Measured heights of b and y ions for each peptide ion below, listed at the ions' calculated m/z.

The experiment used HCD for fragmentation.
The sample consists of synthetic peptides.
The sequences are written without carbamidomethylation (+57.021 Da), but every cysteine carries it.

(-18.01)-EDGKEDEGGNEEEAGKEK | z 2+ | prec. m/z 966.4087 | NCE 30
(147.11, 10) "y1"
(227.07, 2) "b2"
(276.16, 41) "y2"
(404.25, 19) "y3"
(412.18, 24) "b4"
(461.27, 59) "y4"
(532.31, 74) "y5"
(541.23, 67) "b5"
(636.24, 2) "b12++"
(656.25, 97) "b6"
(661.35, 37) "y6"
(760.82, 13) "y14++"
(785.29, 40) "b7"
(790.39, 31) "y7"
(824.87, 10) "y15++"
(828.83, 2) "b16++"
(842.32, 9) "b8"
(853.38, 100) "y16++"
(893.36, 80) "b17++"
(899.34, 6) "b9"
(919.44, 17) "y8"
(1013.38, 12) "b10"
(1033.48, 14) "y9"
(1090.50, 24) "y10"
(1142.42, 13) "b11"
(1147.52, 78) "y11"
(1271.47, 15) "b12"
(1276.57, 50) "y12"
(1391.59, 45) "y13"
(1400.51, 20) "b13"
(1471.55, 17) "b14"
(1520.63, 22) "y14"
(1528.57, 9) "b15"
(1656.66, 14) "b16"
(1785.70, 2) "b17"

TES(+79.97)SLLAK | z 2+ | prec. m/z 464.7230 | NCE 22
(147.11, 21) "y1"
(218.15, 31) "y2"
(231.10, 59) "b2"
(331.23, 15) "y3"
(398.10, 4) "b3"
(414.20, 14) "y7++"
(444.32, 5) "y4"
(531.35, 14) "y5"
(598.21, 3) "b5"
(698.35, 100) "y6"
(782.33, 2) "b7"
(827.39, 9) "y7"

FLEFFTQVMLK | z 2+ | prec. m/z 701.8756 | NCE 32
(147.11, 16) "y1"
(260.20, 8) "y2"
(261.16, 100) "b2"
(390.20, 56) "b3"
(391.24, 15) "y3"
(490.31, 19) "y4"
(537.27, 9) "b4"
(618.36, 16) "y5"
(719.41, 45) "y6"
(866.48, 51) "y7"
(1012.51, 16) "b8"
(1013.55, 64) "y8"
(1142.59, 79) "y9"
(1255.68, 8) "y10"

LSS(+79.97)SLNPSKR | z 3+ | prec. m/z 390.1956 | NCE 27
(175.12, 15) "y1"
(201.12, 4) "b2"
(244.15, 17) "y4++"
(301.17, 9) "y5++"
(303.21, 5) "y2"
(357.72, 11) "y6++"
(390.25, 13) "y3"
(401.23, 18) "y7++"
(455.15, 3) "b4"
(487.30, 100) "y4"
(528.25, 3) "y9++"
(601.34, 49) "y5"
(714.43, 11) "y6"
(801.46, 5) "y7"

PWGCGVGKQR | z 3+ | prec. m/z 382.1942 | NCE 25
(175.12, 6) "y1"
(216.14, 2) "y3++"
(244.65, 11) "y4++"
(284.14, 11) "b2"
(294.18, 2) "y5++"
(303.18, 11) "y2"
(322.70, 6) "y6++"
(341.16, 2) "b3"
(402.71, 14) "y7++"
(431.22, 77) "y8++"
(431.27, 5) "y3"
(488.29, 62) "y4"
(501.19, 3) "b4"
(524.26, 100) "y9++"
(558.21, 18) "b5"
(587.36, 5) "y5"
(644.38, 18) "y6"
(657.28, 2) "b6"
(804.41, 5) "y7"
(861.44, 9) "y8"

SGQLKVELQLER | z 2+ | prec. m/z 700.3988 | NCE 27
(273.12, 57) "b3"
(386.20, 29) "b4"
(507.80, 14) "y8++"
(564.34, 29) "y9++"
(613.37, 29) "b6"
(658.39, 14) "y5"
(787.43, 57) "y6"
(886.50, 100) "y7"
(1014.59, 57) "y8"
(1127.68, 14) "y9"

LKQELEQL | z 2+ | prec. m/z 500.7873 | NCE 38
(132.10, 100) "y1"
(242.19, 43) "b2"
(250.15, 2) "b4++"
(260.16, 20) "y2"
(306.69, 4) "b5++"
(370.24, 47) "b3"
(389.20, 2) "y3"
(499.29, 57) "b4"
(612.37, 27) "b5"
(741.41, 16) "b6"
(869.47, 4) "b7"
(887.48, 4) "y7"

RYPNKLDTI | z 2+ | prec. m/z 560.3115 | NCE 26
(132.10, 6) "y1"
(233.15, 41) "y2"
(320.17, 25) "b2"
(348.18, 8) "y3"
(386.73, 25) "b6++"
(444.24, 100) "b7++"
(461.26, 3) "y4"
(494.76, 89) "b8++"
(531.27, 17) "b4"
(589.36, 5) "y5"
(659.36, 39) "b5"
(772.45, 49) "b6"
(800.45, 8) "y7"
(887.47, 48) "b7"
(963.51, 5) "y8"
(988.52, 2) "b8"